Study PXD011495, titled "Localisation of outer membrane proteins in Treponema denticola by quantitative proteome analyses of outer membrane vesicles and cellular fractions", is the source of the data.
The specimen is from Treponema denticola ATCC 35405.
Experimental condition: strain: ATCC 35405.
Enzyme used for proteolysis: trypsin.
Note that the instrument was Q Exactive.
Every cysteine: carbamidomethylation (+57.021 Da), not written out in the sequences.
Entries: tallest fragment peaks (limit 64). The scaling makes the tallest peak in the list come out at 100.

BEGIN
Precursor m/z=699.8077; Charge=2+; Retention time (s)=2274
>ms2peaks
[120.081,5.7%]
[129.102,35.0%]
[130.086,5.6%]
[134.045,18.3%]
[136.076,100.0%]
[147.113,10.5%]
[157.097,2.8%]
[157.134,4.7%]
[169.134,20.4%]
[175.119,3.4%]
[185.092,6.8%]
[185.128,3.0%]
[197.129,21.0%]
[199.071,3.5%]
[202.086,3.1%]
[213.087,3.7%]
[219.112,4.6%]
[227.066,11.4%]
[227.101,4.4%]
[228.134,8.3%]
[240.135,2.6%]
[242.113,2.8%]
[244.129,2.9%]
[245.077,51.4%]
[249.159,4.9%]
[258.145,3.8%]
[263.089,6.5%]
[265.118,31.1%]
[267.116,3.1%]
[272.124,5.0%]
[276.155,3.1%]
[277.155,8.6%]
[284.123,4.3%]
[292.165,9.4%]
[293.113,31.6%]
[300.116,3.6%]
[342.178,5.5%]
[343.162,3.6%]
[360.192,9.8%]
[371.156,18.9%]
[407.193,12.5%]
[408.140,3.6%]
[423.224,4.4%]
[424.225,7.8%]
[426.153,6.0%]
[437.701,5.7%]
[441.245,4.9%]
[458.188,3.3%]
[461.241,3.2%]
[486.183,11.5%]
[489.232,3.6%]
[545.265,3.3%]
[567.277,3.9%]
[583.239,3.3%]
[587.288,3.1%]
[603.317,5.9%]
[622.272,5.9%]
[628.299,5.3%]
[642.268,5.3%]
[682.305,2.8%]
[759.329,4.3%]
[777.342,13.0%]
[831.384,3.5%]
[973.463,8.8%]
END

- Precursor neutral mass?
  M = (m/z − 1.00728) × 2 = 1397.601 Da.

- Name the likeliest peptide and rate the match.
  - YKDPSGEPVYED [confident, 99%]

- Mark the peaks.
  134.045 y1+, 136.076 immonium Y, 242.113 PSG internal, 245.077 y2-H2O+, 263.089 y2+, 284.123 GEP internal, 292.165 b2+, 360.192 PVY internal, 371.156 PSGE internal, 407.193 b3+, 408.140 y3-H2O+, 426.153 y3+, 437.701 b8++, 489.232 EPVY internal, 567.277 PSGEPV internal, 622.272 y5+, 759.329 b7-H2O+, 777.342 b7+, 973.463 b9+

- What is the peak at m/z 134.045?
  m/z 134.045 = y1+; the last residue (D), charge 1+.

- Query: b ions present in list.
  b2, b3, b7, b8 and b9.

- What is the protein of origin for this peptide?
  Cytoplasmic filament protein A (cfpA, Q73PF7), residues 454 to 465.

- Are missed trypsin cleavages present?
  Missed sites: 1, after K2.